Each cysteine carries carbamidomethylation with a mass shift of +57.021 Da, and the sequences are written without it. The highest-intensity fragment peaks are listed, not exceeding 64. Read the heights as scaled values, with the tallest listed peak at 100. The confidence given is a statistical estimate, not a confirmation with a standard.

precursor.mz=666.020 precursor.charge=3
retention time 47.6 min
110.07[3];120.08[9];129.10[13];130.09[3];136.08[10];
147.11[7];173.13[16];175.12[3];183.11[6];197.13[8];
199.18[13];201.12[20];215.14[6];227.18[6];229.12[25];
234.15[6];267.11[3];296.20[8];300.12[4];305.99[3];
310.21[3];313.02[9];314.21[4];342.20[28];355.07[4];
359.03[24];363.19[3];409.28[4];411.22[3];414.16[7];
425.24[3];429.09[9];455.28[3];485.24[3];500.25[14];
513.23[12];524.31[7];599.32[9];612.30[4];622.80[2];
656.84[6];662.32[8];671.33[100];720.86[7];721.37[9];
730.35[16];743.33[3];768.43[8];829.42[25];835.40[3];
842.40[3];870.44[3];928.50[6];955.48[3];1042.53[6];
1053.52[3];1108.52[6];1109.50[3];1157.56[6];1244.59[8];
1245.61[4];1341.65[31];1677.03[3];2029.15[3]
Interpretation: LDIITVPSDNVVMVHESK
Reliability: confident
Runners-up: nothing close
Modified residues: none
Molecular formula: C87H146N22O29S
Cleavages seen: 14 of 17
Protein match: Kinesin-like protein KIF2B (KIF2B, Q8N4N8)
Protein's organism: Homo sapiens
Observed mass: 1995.038 Da
Order taken from the database: L1-D2, I4-T5, N10-V11
Explained peaks:
  147.11 y1
  234.15 y2
  363.19 y3
  500.25 y4
  599.32 y5
  730.35 y6
  829.42 y7
  1042.53 y9
  1157.56 y10
  1244.59 y11
  622.80 y11 2+
  1341.65 y12
  671.33 y12 2+
  720.86 y13 2+
  229.12 b2
  342.20 b3
  129.10 y1-H2O
  130.09 y1-NH3
  662.32 y12-H2O 2+
  201.12 a2
  314.21 a3
  197.13 internal-VP
  199.18 internal-II-CO
  215.14 internal-IT
  227.18 internal-II
  267.11 internal-HE
  300.12 internal-PSD
  414.16 internal-PSDN
  513.23 internal-PSDNV
  612.30 internal-PSDNVV
  110.07 immonium H

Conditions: Sample: Homo sapiens. Ions fragmented via HCD.